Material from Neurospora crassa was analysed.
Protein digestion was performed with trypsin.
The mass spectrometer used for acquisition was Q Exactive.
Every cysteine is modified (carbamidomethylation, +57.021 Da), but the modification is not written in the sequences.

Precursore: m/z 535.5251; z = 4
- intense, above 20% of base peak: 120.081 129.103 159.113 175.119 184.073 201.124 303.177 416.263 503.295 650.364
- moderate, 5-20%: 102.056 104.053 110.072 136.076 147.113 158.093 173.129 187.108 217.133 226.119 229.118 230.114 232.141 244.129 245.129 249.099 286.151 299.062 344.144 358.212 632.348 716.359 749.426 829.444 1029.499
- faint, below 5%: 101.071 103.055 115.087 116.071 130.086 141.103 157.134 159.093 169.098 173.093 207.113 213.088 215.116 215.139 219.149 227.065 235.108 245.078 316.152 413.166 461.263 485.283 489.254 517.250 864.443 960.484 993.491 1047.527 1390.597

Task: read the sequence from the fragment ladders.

Precursor neutral mass is 2138.071 Da (m/z 535.5251, charge state 4+).

y series, C-terminal residue first, counted from water plus a proton (19.018):
y1 175.119: +156.101 = R
y2 232.141: +57.022 = G
y3 303.177: +71.036 = A
y4 416.263: +113.086 = L/I
y5 503.295: +87.032 = S
y6 650.364: +147.069 = F
y7 749.426: +99.062 = V
y8 864.443: +115.017 = D
y9 993.491: +129.048 = E
Remainder from the last y ion to MH+: 1145.59 = an unread stretch

b series, reading in from the N-terminus, initial value a proton (1.007):
b2 229.118: +228.111 = a gap that could be D + L/I, or E + V, or M + P
b3 344.144: +115.026 = D
b(n) 716.359: +372.215 = an unread stretch
b(n) 829.444: +113.085 = L/I
b(n) 960.484: +131.040 = M
b(n) 1047.527: +87.043 = S

b 1047.527 plus y 993.491 differs from the neutral mass plus two protons by 99.07 = V

Combined: [gap 228.111]D[gap 372.215]LMSVEDVFSLAGR. These steps give only the mass of each gap. Any L could be I.

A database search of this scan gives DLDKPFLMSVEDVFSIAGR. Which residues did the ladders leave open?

228.111 Da is DL, whose residues add up to 228.111.
372.215 Da is KPF, whose residues add up to 372.216.
Its calculated mass is 2138.072 Da, and the precursor gives 2138.071.

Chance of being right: 99%
Explained peaks: 102.056 -> imm E | 104.053 -> imm M | 120.081 -> imm F | 158.093 -> y1-17 | 159.113 -> int. SV-28 | 169.098 -> int. SV-18 | 175.119 -> y1 | 187.108 -> int. SV | 201.124 -> a2 | 207.113 -> int. FS-28 | 215.116 -> y2-17 | 217.133 -> int. PF-28 | 227.065 -> int. ED-18 | 229.118 -> b2 | 232.141 -> y2 | 235.108 -> int. FS | 244.129 -> int. DK | 245.078 -> int. ED | 245.129 -> int. PF | 286.151 -> y3-17 | 303.177 -> y3 | 316.152 -> a3 | 344.144 -> b3 | 358.212 -> int. PFL | 416.263 -> y4 | 485.283 -> y5-18 | 489.254 -> int. PFLM | 503.295 -> y5 | 632.348 -> y6-18 | 650.364 -> y6 | 716.359 -> b6 | 749.426 -> y7 | 829.444 -> b7 | 864.443 -> y8 | 960.484 -> b8 | 993.491 -> y9 | 1029.499 -> b9-18 | 1047.527 -> b9